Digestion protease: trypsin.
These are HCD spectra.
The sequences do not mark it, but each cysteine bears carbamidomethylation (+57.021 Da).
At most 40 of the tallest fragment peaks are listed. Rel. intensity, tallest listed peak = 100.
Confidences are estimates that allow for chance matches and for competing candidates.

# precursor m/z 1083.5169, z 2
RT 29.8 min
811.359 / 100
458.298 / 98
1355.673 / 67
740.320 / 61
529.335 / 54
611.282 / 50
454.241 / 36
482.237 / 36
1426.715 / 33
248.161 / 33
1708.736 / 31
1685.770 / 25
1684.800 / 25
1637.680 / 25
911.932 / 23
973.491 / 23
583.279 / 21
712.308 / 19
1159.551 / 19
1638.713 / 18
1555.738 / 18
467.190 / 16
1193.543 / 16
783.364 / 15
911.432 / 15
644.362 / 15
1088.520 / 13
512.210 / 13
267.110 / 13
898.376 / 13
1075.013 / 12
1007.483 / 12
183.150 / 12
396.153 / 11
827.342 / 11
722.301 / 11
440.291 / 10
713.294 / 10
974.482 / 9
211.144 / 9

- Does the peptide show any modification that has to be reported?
  No, none.

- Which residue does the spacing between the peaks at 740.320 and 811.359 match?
  Here the gap is 71.039, a match for alanine (A) with its residue mass of 71.037.

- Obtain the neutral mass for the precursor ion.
  Applying (m/z − 1.00728) × 2 yields 2165.019 Da.

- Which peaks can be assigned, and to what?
  811.359 = b8, 458.298 = y4, 1355.673 = y13, 740.320 = b7, 529.335 = y5, 611.282 = b6, 454.241 = a5, 482.237 = b5, 1426.715 = y14, 248.161 = y2, 1708.736 = b17, 1684.800 = y16, 1637.680 = b16, 911.932 = y17++ iso1, 973.491 = y9, 1159.551 = y11, 1555.738 = y15, 467.190 = AHEE internal, 1193.543 = b12, 783.364 = a8, 911.432 = y17++, 644.362 = y6, 1088.520 = y10, 267.110 = HE internal, 1075.013 = parent-NH3++, 1007.483 = b10, 183.150 = PL-CO internal, 396.153 = HEE internal, 440.291 = y4-H2O, 211.144 = PL internal

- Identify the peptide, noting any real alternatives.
  VSSAHEEAPVADAEEDAPLTK
Confidence in the match: 99%

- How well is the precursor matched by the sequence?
  Since the calculated m/z is 1083.5135, the error works out to +3.1 ppm.

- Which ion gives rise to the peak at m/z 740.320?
  At m/z 740.320 the ion is b7, which denotes the first 7 residues (VSSAHEE), charge 1+.

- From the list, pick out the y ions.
  y2, y4, y5, y6, y9, y10, y11, y13, y14, y15, y16 and y17.

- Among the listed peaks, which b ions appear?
  b5, b6, b7, b8, b10, b12, b16 and b17.